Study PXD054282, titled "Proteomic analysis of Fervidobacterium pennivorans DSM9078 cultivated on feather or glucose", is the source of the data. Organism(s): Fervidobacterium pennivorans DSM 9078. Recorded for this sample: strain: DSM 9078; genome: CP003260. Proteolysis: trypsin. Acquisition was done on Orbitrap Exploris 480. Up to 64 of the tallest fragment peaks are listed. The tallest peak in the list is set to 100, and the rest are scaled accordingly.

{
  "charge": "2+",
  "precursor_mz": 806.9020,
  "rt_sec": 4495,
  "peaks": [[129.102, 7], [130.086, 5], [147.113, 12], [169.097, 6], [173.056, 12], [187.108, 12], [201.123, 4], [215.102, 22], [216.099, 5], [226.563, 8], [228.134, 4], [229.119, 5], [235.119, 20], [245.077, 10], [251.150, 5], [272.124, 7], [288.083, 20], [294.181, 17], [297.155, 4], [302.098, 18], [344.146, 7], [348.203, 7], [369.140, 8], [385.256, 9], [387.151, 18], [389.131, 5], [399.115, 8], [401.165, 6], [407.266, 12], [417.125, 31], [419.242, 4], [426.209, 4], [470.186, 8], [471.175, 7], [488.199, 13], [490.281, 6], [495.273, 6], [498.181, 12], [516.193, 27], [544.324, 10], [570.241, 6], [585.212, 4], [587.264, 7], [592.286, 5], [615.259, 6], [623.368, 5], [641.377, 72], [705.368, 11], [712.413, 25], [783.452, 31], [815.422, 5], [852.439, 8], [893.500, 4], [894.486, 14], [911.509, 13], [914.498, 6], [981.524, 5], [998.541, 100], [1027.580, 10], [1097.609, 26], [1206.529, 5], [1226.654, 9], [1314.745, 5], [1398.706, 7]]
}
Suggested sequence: VDGDEVSQAAPHLFK (50%); VDGDEVSQAAPHIFK (50%)
The sequence fits with Ile and with Leu.
Measured neutral mass: 1611.789 Da
Interpreted peaks, assuming the first:
ion	m/z
y(1)	147.113
y(2)	294.181
y(3)	407.266
y(4)	544.324
y(5)	641.377
y(6)	712.413
y(7)	783.452
y(8)	911.509
y(9)	998.541
y(10)	1097.609
y(11)	1226.654
y(13)	1398.706
b(2)	215.102
b(3)	272.124
b(4)	387.151
b(5)	516.193
b(6)	615.259
b(12)	1206.529
y(1)-18	129.102
y(1)-17	130.086
y(8)-17	894.486
b(4)-18	369.140
b(5)-18	498.181
a(2)	187.108
a(5)	488.199
a(6)	587.264
int. AP	169.097
int. DG	173.056
int. EV-28	201.123
int. SQ	216.099
int. EV	229.119
int. PH	235.119
int. DE	245.077
int. HL	251.150
int. DGD	288.083
int. GDE	302.098
int. DEV	344.146
int. PHL	348.203
int. GDEV	401.165
int. DGDE	417.125
int. APHL	419.242
int. PHLF	495.273